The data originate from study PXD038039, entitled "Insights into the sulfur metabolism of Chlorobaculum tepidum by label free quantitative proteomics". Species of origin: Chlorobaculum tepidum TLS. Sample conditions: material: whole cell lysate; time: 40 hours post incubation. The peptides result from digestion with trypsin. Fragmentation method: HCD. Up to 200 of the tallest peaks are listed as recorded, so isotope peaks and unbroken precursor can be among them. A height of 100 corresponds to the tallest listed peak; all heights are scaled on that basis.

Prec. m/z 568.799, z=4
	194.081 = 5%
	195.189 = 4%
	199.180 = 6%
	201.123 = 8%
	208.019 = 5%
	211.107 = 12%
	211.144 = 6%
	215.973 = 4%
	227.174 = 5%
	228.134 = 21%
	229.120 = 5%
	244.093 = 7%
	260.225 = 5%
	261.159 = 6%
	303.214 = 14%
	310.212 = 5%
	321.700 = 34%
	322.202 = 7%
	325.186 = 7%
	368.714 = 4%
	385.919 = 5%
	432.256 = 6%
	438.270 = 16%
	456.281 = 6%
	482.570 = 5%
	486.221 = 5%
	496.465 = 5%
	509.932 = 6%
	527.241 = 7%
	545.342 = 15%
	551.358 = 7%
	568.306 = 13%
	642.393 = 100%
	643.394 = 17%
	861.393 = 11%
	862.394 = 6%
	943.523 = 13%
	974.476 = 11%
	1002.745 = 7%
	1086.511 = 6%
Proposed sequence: VQLDSFHNFIQDSVPLEKR - 0.90
Modified residues: none | Calculated monoisotopic mass: 2271.1648 Da | Matched intensity: 63% | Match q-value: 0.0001 | Protein: DNA-directed RNA polymerase subunit beta (rpoB, Q8KG15) | Species: Chlorobaculum tepidum | Observed mass: 2271.167 Da
Ions assigned:
ion	m/z
int(LD-CO)	201.123
b2-NH3	211.107
int(PL)	211.144
b2	228.134
int(LD)	229.120
int(QD)	244.093
int(FI)	261.159
y2	303.214
int(VPL)	310.212
y5(2+)	321.700
y5(2+)+i	322.202
y3	432.256
y4	545.342
y5	642.393
y5+i	643.394
y8	943.523